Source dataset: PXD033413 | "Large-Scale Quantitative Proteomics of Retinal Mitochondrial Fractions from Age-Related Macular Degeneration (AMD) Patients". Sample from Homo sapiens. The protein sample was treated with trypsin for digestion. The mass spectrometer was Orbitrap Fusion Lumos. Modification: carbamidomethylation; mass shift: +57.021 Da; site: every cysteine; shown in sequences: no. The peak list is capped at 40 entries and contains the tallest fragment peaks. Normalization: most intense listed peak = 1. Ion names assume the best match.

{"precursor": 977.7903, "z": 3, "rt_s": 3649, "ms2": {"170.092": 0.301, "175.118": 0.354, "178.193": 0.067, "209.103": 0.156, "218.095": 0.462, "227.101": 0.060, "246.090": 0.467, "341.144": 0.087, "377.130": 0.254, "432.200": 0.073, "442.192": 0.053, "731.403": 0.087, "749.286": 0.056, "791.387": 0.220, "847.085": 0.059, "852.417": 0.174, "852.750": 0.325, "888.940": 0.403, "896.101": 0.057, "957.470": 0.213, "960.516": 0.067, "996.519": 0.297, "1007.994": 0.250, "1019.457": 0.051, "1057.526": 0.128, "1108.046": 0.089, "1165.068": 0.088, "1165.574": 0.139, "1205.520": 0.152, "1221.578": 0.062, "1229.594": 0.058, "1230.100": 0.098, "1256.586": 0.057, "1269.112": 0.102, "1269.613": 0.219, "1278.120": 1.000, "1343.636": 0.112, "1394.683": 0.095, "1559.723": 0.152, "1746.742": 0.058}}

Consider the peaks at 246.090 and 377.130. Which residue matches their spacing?
A residue mass of 131.040, that of methionine (M), matches the observed gap of 131.040.

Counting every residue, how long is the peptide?
Its length is 25 residues.

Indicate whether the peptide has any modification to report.
The answer is no.

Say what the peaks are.
175.118 = y1; 218.095 = a2; 227.101 = int PE; 246.090 = b2; 341.144 = int PEN; 377.130 = b3; 442.192 = int PENT; 852.417 = y22^3; 852.750 = y22^3+i; 888.940 = y15^2; 896.101 = y23^3; 957.470 = y16^2; 996.519 = y9; 1007.994 = y17^2; 1057.526 = y18^2; 1108.046 = y19^2; 1165.068 = y20^2; 1165.574 = y20^2+i; 1229.594 = y21^2; 1230.100 = y21^2+i; 1269.112 = y22-18^2; 1269.613 = y22-17^2; 1278.120 = y22^2; 1343.636 = y23^2; 1394.683 = y12

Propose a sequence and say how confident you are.
NMMPENTVTHPERPWDQGGITHLDR - 99%